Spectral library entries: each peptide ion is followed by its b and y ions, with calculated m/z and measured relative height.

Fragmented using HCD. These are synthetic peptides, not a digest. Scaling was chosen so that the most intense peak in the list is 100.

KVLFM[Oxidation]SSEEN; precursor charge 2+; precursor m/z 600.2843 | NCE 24
133.061: 100 y1
228.171: 7 b2
262.103: 14 y2
318.183: 2 b5^2+
341.255: 19 b3
391.146: 3 y3
469.736: 6 b8^2+
478.178: 4 y4
488.323: 14 b4
534.258: 10 b9^2+
565.210: 10 y5
635.359: 18 b5
712.245: 8 y6
722.391: 8 b6
809.423: 10 b7
859.314: 12 y7
938.465: 45 b8
972.398: 5 y8
1067.508: 63 b9
1071.466: 2 y9

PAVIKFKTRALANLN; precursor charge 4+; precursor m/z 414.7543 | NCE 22
133.061: 24 y1
169.097: 2 b2
246.145: 2 y2
268.166: 2 b3
432.943: 3 b12^3+
470.958: 100 b13^3+
508.652: 23 b14^3+
648.911: 3 b12^2+
705.933: 69 b13^2+

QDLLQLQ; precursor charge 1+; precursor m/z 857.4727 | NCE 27
147.076: 28 y1
244.093: 31 b2
260.160: 32 y2
357.177: 100 b3
388.219: 39 y3
470.261: 77 b4
501.303: 15 y4
598.320: 72 b5
614.387: 4 y5
711.404: 37 b6

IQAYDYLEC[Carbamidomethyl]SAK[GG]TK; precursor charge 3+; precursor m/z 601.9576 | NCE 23
147.113: 6 y1
242.150: 47 b2
248.160: 13 y2
313.187: 9 b3
324.687: 3 y5^2+
404.703: 25 y6^2+
469.224: 13 y7^2+
476.250: 3 b4
490.298: 16 y3
525.766: 7 y8^2+
561.336: 21 y4
591.277: 15 b5
607.298: 7 y9^2+
648.367: 45 y5
664.811: 8 y10^2+
746.343: 15 y11^2+
754.341: 47 b6
778.856: 1 b12^2+
781.861: 100 y12^2+
808.398: 61 y6
845.891: 20 y13^2+
867.425: 21 b7
937.441: 38 y7
996.467: 9 b8
1050.525: 6 y8
1213.588: 2 y9
1328.615: 2 y10

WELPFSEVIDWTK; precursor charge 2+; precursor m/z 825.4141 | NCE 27
147.113: 3 y1
248.160: 4 y2
316.129: 89 b2
429.213: 15 b3
434.240: 8 y3
549.267: 11 y4
611.311: 28 y10^2+
662.351: 11 y5
667.853: 22 y11^2+
761.419: 7 y6
890.462: 5 y7
977.494: 15 y8
1124.562: 12 y9
1221.615: 100 y10
1334.699: 21 y11
1463.742: 4 y12

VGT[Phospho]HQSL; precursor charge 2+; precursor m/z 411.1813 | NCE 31
110.071: 44 imm(H)
132.102: 100 y1
157.097: 40 b2
219.134: 68 y2
302.118: 6 b5^2+
338.111: 4 b3
345.634: 8 b6^2+
347.193: 28 y3
484.251: 39 y4
603.229: 16 b5
665.265: 2 y5
690.261: 15 b6
722.287: 30 y6

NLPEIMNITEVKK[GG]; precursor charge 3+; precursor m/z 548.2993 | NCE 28
228.134: 21 b2
261.156: 8 y1
359.708: 5 y5^2+
389.251: 11 y2
454.230: 2 b4
488.319: 10 y3
538.792: 3 y8^2+
567.314: 4 b5
595.334: 3 y9^2+
617.362: 14 y4
659.855: 2 y10^2+
698.354: 14 b6
708.382: 100 y11^2+
718.409: 39 y5
764.924: 2 y12^2+
812.397: 5 b7
831.493: 6 y6
925.481: 1 b8
945.536: 9 y7
1076.577: 9 y8
1189.661: 7 y9
1318.703: 1 y10

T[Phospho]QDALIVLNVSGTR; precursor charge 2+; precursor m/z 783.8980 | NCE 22
175.119: 3 y1
276.167: 5 y2
310.080: 5 b2
333.188: 27 y3
420.220: 22 y4
425.107: 3 b3
496.144: 12 b4
519.289: 10 y5
609.228: 16 b5
633.331: 48 y6
693.391: 2 y13^2+
722.312: 13 b6
746.416: 53 y7
821.380: 10 b7
845.484: 100 y8
934.465: 4 b8
958.568: 75 y9
1071.652: 30 y10
1142.689: 18 y11
1147.576: 5 b10
1257.716: 17 y12